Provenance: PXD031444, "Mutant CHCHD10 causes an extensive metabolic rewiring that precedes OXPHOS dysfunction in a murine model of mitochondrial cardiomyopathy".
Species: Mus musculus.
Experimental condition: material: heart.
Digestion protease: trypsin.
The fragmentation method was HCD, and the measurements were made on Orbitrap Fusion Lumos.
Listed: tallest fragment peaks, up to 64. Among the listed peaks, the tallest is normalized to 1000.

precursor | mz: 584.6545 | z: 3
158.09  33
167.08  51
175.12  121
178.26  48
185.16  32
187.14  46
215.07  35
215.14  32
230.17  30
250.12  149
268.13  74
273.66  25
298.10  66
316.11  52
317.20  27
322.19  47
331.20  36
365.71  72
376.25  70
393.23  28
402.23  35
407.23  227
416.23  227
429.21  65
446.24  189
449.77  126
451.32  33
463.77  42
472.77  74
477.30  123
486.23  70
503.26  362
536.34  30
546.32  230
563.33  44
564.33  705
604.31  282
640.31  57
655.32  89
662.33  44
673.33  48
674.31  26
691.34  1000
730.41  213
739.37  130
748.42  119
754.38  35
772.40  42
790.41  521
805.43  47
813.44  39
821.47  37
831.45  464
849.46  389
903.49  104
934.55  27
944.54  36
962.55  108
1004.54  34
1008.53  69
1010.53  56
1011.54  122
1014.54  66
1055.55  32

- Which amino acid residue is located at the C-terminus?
  Arginine (R)

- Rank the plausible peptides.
  [+304.2071]-ATSPSTLVSTGPSSR (prob. 99%)

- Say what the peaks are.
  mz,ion
158.09,y1-NH3
175.12,y1
187.14,internal TL-CO
215.14,internal TL
376.25,b1
429.21,y4-NH3
446.24,y4
477.30,b2
486.23,y5-NH3
503.26,y5
536.34,a3
546.32,b3-H2O
564.33,b3
604.31,y6
673.33,y7-H2O
674.31,y7-NH3
691.34,y7
730.41,b5-H2O
748.42,b5
772.40,y8-H2O
790.41,y8
821.47,a6
831.45,b6-H2O
849.46,b6
903.49,y9
934.55,a7
944.54,b7-H2O
962.55,b7
1004.54,y10

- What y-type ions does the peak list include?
  y1, y4, y5, y6, y7, y8, y9 and y10.

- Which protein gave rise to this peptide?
  Microtubule-associated protein 4 (Map4, P27546), residues 783 to 797.